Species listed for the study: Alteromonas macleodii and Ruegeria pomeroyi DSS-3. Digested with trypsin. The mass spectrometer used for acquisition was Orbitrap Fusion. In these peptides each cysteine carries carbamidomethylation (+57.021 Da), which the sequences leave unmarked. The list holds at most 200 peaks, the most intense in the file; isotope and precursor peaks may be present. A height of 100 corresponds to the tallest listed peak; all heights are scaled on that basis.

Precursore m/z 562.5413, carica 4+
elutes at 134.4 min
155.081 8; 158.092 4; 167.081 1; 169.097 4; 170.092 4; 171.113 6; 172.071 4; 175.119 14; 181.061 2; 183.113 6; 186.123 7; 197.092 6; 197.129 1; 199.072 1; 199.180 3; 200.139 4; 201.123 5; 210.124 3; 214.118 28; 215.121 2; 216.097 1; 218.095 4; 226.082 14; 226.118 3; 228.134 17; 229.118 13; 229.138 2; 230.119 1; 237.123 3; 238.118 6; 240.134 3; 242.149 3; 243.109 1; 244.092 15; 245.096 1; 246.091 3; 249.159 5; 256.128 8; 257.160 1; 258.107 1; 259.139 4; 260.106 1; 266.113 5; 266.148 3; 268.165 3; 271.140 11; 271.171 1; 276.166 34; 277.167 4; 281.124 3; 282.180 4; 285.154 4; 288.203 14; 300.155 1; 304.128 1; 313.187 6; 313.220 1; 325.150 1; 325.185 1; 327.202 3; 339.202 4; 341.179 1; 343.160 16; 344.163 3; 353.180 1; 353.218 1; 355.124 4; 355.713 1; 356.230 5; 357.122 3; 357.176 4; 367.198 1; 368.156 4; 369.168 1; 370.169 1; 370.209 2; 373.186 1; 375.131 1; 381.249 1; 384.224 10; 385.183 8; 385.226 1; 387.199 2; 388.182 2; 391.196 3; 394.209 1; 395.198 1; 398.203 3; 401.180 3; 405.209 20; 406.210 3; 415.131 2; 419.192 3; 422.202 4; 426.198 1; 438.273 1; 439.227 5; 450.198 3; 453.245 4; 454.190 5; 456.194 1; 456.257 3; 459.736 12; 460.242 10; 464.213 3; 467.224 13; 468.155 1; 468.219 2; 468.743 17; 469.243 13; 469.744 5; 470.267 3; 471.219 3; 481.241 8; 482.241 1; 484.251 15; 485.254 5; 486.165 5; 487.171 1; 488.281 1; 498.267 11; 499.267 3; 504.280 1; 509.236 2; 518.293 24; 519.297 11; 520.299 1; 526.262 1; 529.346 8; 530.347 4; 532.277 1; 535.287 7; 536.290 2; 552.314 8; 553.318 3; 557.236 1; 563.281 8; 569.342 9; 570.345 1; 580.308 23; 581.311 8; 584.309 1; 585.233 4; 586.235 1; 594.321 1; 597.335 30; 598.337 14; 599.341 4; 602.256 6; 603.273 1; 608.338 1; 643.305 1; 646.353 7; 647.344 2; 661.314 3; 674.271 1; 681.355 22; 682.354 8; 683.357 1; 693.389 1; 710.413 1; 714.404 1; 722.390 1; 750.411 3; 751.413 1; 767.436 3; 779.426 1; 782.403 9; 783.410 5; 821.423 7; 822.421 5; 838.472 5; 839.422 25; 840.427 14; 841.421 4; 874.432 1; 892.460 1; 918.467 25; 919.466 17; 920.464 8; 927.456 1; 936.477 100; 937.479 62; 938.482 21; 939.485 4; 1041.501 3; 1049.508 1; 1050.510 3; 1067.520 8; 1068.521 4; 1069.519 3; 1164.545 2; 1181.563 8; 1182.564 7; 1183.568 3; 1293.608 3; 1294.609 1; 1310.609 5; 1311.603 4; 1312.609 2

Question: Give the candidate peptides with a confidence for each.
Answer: VNVGNIIGAVENMPGTYLETR, confident, 99%

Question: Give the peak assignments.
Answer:
936.477  y(8)+
937.479  y(8)+ M+1
276.166  y(2)+
597.335  b(6)+
214.118  b(2)+
918.467  y(8)-H2O+
839.422  y(7)+
518.293  y(4)+
580.308  b(6)-NH3+
681.355  y(5)+
938.482  y(8)+ M+2
405.209  y(3)+
919.466  y(8)-H2O+ M+1
468.743  y(8)++
228.134  internal-NI
343.160  internal-VEN
244.092  internal-EN
484.251  b(5)+
226.082  internal-EN-H2O
598.337  b(6)+ M+1
840.427  y(7)+ M+1
175.119  y(1)+
467.224  b(5)-NH3+
229.118  internal-VE
469.243  y(8)++ M+1
459.736  y(8)-H2O++
271.140  internal-NVG
519.297  y(4)+ M+1
384.224  internal-VGNI
460.242  y(8)-H2O++ M+1
782.403  y(6)+
569.342  a(6)+
256.128  internal-PGT
1181.563  y(10)+
581.311  b(6)-NH3+ M+1
920.464  y(8)-H2O+ M+2
1067.520  y(9)+
682.354  y(5)+ M+1
385.183  internal-NVGN
155.081  internal-PG
1182.564  y(10)+ M+1
186.123  a(2)+
238.118  internal-PGT-H2O
313.187  b(3)+
171.113  internal-IG
197.092  b(2)-NH3+
485.254  b(5)+ M+1
201.123  internal-VE-CO
469.744  y(8)++ M+2
783.410  y(6)+ M+1
1310.609  y(11)+
838.472  b(9)+
200.139  internal-NI-CO
285.154  internal-GNI
939.485  y(8)+ M+3
172.071  internal-GN
1068.521  y(9)+ M+1
158.092  y(1)-NH3+
277.167  y(2)+ M+1
259.139  y(2)-NH3+
1311.603  y(11)+ M+1
218.095  internal-NM-CO
599.341  b(6)+ M+2
357.176  internal-GAVE
357.122  internal-ENM-H2O
246.091  internal-NM
1183.568  y(10)+ M+2
406.210  y(3)+ M+1
456.257  a(5)+
242.149  internal-IGA
661.314  internal-PGTYLE
1069.519  y(9)+ M+2
419.192  internal-PGTY
344.163  internal-VEN M+1
767.436  b(8)+
750.411  b(8)-NH3+
387.199  y(3)-H2O+
1312.609  y(11)+ M+2
388.182  y(3)-NH3+
215.121  b(2)+ M+1
229.138  internal-NI M+1
370.209  b(4)+
1164.545  y(10)-NH3+
300.155  internal-AVE
353.180  b(4)-NH3+
245.096  internal-EN M+1
693.389  b(7)-NH3+
230.119  internal-VE M+1
1049.508  y(9)-H2O+
532.277  internal-PGTYL
375.131  internal-ENM
710.413  b(7)+
385.226  internal-VGNI M+1
216.097  internal-EN-CO
751.413  b(8)-NH3+ M+1
520.299  y(4)+ M+2
570.345  a(6)+ M+1
341.179  y(5)++
683.357  y(5)+ M+2
325.150  internal-VEN-H2O

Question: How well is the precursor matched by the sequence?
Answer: The theoretical m/z is 562.5414, which gives an error of -0.2 ppm.

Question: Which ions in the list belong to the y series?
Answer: y1, y2, y3, y4, y5, y6, y7, y8, y9, y10 and y11.